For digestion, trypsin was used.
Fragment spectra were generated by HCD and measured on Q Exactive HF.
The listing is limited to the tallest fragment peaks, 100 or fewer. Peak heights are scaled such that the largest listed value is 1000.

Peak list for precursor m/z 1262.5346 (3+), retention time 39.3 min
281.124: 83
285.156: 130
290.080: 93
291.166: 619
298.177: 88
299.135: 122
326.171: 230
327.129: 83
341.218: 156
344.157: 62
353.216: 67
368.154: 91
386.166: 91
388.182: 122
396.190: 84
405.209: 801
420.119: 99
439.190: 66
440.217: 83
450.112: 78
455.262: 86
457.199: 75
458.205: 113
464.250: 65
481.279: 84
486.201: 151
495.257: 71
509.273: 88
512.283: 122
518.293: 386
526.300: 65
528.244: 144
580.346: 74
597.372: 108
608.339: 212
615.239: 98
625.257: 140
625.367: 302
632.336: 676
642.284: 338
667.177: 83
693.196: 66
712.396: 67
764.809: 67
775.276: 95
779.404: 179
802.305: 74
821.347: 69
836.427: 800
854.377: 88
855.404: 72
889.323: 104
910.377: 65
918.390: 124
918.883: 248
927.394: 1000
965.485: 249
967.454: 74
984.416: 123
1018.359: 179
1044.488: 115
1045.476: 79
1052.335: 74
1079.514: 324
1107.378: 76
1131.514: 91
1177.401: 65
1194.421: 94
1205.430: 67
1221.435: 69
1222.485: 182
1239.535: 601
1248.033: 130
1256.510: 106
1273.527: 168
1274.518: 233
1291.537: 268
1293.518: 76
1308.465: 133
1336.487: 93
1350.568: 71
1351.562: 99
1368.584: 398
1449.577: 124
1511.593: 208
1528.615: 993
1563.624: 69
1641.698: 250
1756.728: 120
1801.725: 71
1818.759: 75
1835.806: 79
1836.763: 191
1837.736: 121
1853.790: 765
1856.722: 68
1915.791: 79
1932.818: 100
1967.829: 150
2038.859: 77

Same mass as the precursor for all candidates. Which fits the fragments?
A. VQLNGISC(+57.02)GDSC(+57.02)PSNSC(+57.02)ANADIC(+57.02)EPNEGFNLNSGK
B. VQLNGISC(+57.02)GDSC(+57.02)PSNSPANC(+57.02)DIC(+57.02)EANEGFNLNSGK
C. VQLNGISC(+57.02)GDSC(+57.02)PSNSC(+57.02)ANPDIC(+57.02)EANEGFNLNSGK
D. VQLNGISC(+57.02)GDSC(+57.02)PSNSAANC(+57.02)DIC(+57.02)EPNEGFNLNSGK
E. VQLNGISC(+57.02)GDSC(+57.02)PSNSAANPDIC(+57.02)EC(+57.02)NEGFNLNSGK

E

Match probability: 99%
Explained peaks: 281.124 = int(PSN-H2O); 285.156 = int(LNG); 290.080 = int(C(+57.02)E); 291.166 = y3; 299.135 = int(PSN); 326.171 = int(PDI); 327.129 = int(NPD); 341.218 = b3; 344.157 = int(NSAA); 386.166 = int(PSNS); 388.182 = y4-NH3; 405.209 = y4; 420.119 = int(SC(+57.02)GD); 440.217 = int(NPDI); 450.112 = int(C(+57.02)EC(+57.02)); 455.262 = b4; 486.201 = int(PDIC(+57.02)); 495.257 = b5-NH3; 512.283 = b5; 518.293 = y5; 528.244 = int(PSNSAA); 597.372 = a6; 608.339 = b6-NH3; 625.367 = b6; 632.336 = y6; 712.396 = b7; 764.809 = y13(2+); 775.276 = int(PDIC(+57.02)EC(+57.02)); 779.404 = y7; 821.347 = y14(2+); 836.427 = y8; 855.404 = b8-NH3; 918.390 = y16-H2O(2+); 918.883 = y16-NH3(2+); 927.394 = y16(2+); 984.416 = y17(2+); 1079.514 = y10; 1131.514 = b11; 1239.535 = y11; 1248.033 = y23(2+); 1273.527 = b12-H2O; 1274.518 = b12-NH3; 1291.537 = b12; 1350.568 = y12-H2O; 1351.562 = y12-NH3; 1368.584 = y12; 1511.593 = y13-NH3; 1528.615 = y13; 1641.698 = y14; 1756.728 = y15; 1818.759 = b18; 1836.763 = y16-NH3; 1853.790 = y16; 1915.791 = b19-NH3; 1932.818 = b19; 1967.829 = y17; 2038.859 = y18